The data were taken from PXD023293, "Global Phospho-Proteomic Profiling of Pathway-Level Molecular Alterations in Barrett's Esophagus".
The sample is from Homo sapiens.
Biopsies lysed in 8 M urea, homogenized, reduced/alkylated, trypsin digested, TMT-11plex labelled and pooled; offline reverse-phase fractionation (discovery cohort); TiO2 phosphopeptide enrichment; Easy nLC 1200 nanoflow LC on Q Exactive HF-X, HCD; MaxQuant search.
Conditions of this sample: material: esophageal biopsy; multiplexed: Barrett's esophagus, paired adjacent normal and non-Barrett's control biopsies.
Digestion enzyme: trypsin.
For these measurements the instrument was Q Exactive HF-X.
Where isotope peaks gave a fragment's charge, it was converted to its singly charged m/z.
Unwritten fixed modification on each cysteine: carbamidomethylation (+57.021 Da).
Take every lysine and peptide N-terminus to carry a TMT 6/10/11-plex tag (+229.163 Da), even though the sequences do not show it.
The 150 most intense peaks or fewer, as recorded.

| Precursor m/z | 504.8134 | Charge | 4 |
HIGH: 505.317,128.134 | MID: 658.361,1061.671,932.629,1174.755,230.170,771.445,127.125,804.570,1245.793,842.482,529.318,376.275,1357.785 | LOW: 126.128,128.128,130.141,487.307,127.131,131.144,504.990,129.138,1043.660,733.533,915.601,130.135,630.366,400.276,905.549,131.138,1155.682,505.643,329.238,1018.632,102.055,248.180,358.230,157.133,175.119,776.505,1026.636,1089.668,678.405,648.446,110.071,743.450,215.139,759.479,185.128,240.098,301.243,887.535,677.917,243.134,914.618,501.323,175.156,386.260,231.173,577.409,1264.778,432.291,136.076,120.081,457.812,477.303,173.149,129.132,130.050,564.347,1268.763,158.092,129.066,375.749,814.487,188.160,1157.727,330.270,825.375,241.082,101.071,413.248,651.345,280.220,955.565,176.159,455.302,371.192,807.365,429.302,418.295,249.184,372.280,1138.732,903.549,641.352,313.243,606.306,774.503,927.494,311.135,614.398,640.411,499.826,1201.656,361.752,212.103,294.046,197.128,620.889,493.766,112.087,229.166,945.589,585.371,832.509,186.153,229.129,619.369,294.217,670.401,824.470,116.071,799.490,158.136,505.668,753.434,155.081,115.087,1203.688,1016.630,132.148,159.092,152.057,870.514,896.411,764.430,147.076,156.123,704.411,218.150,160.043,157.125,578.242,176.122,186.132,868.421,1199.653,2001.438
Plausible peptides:
- VAEELALEQAKK, confident
Modifications: only the fixed ones | Precursor mass error: +0.5 ppm | Explained intensity: 62% | Observed mass: 2015.224 Da
Ion assignments:
* 376.28 = y1
* 733.53 = y2
* 804.57 = y3
* 932.63 = y4
* 1061.67 = y5
* 1174.76 = y6
* 1245.79 = y7
* 329.24 = b1
* 400.28 = b2
* 529.32 = b3
* 658.36 = b4
* 771.45 = b5
* 842.48 = b6
* 955.57 = b7
* 914.62 = y4-H2O
* 915.60 = y4-NH3
* 1043.66 = y5-H2O
* 1157.73 = y6-NH3
* 614.40 = y7-H2O++
* 753.43 = b5-H2O
* 824.47 = b6-H2O
* 301.24 = a1
* 372.28 = a2
* 501.32 = a3
* 630.37 = a4
* 743.45 = a5
* 814.49 = a6
* 157.13 = int. LA-CO
* 185.13 = int. LA
* 215.14 = int. EL-CO
* 243.13 = int. EL
* 371.19 = int. LEQ
* 429.30 = int. AK
* 101.07 = immonium Q
* 102.06 = immonium E
* 230.17 = whole tag
* 126.13 = reporter
* 127.13 = reporter
* 127.13 = reporter
* 128.13 = reporter
* 128.13 = reporter
* 129.13 = reporter
* 129.14 = reporter
* 130.14 = reporter
* 130.14 = reporter
* 131.14 = reporter
* 131.14 = reporter
* 132.15 = reporter 13C
* 158.14 = int. LA-CO 13C
* 186.13 = int. LA 13C
* 231.17 = whole tag 13C